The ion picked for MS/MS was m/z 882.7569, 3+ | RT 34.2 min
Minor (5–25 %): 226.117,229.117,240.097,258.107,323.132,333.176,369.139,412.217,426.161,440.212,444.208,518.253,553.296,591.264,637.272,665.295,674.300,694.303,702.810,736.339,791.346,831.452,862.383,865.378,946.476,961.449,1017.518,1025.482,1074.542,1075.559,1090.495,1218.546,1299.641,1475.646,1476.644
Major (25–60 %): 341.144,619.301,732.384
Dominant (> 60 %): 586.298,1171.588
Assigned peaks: 333.176 -> y3 +ADK | 518.253 -> y5 +GQ | 619.301 -> y6 +T | 732.384 -> y7 +L | 831.452 -> y8 +V | 946.476 -> y9 +D | 1017.518 -> y10 +A | 1074.542 -> y11 +G | 1171.588 -> y12 +P | 586.298 -> y12 2+ | 1299.641 -> y14 +GA | 226.117 -> b3 +GPA | 591.264 -> b6 +PMH | 791.346 -> b8 +AE | 862.383 -> b9 +A | 961.449 -> b10 +V | 1090.495 -> b11 +E | 1218.546 -> b12 +Q | 674.300 -> b13 2+ +E | 702.810 -> b14 2+ +G | 1475.646 -> b15 +A | 444.208 -> y4-NH3 | 665.295 -> b13-H2O 2+ | 694.303 -> b14-NH3 2+ | 229.117 -> VE internal | 240.097 -> EQ-H2O internal | 258.107 -> EQ internal | 341.144 -> PGAD internal | 440.212 -> PGADV internal | 553.296 -> PGADVL internal | 637.272 -> PMHAEA internal | 1476.644 -> b15 isotope
What it could be: {"GPAPMHAEAVEQEGAPGADVLTGQADK": 0.99}
Mods: none
Chemical formula: C111H176N32O41S
Precursor error: +3.7 ppm
Observed mass: 2645.249 Da
Order taken from the database: G1-A3, P4-H6, A7-E8, G23-Q24, A25-K27

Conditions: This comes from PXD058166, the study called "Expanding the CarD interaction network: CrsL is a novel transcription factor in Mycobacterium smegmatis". The biological material was derived from Mycolicibacterium smegmatis. Sample conditions: material: cells; genotype: ApeB-FLAG; treatment: anhydrotetracycline induction; dose: 10 ng/mL anhydrotetracycline; time: stationary phase (24 h); medium: Middlebrook 7H9 with 0.2% glycerol and 0.05% Tween 80; extract: anti-FLAG immunoprecipitation eluate. The proteins were cleaved with trypsin. Fragmentation was carried out by HCD, with Orbitrap Fusion Lumos as the instrument.